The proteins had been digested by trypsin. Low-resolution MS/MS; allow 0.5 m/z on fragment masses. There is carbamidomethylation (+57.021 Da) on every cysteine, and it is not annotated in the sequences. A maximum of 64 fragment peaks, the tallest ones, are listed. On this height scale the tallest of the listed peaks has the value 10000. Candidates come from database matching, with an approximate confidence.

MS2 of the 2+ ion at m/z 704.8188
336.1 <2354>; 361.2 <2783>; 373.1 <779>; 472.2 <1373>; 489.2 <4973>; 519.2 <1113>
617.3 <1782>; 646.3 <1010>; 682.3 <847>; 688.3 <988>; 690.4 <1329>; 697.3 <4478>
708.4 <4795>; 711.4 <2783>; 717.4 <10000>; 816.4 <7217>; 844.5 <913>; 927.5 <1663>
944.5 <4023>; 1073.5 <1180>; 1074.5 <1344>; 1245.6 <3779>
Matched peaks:
  361.2 y2+ +WR
  489.2 y3+ +Q
  717.4 y4+ +K[Succinyl]
  816.4 y5+ +V
  944.5 y6+ +Q
  1073.5 y7+ +E
  1245.6 y9+ +GD
  336.1 b3+ +YGD
  472.2 y3-NH3+
  927.5 y6-NH3+
Peptide call: YGDEQVK[Succinyl]QWR (90%)
Precursor mass error: -13.4 ppm; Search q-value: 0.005; Observed mass: 1407.623 Da; Stretches of unproven order: G2-D3, W9-R10